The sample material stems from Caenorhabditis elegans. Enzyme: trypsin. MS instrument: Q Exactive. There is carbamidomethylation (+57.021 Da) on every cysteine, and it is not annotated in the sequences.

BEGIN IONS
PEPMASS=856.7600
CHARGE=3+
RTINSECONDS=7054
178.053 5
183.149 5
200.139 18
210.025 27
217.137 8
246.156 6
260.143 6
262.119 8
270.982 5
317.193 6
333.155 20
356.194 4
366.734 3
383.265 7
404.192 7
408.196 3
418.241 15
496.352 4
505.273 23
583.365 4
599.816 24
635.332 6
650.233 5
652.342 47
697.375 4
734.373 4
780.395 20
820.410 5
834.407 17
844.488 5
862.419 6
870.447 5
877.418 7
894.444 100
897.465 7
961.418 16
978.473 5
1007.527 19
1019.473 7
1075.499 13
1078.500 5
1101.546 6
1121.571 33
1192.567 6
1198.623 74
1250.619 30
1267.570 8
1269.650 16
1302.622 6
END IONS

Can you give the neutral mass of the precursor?
Neutral mass = 3 × (m/z − 1.00728) = 2567.258 Da.

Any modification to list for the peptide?
No.

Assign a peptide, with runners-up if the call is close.
IMKPISNFNCLENINQFSTAAR
Confidence in the match: 99%

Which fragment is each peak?
217.137: a2 | 246.156: y2 | 260.143: internal-MK | 262.119: internal-NF | 317.193: y3 | 356.194: internal-INQ | 418.241: y4 | 505.273: y5 | 583.365: b5 | 652.342: y6 | 780.395: y7 | 877.418: y8-NH3 | 894.444: y8 | 1007.527: y9 | 1121.571: y10 | 1250.619: y11

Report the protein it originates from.
Calponin-homology (CH) domain-containing protein (cpn-4, O44727), residues 79 to 100.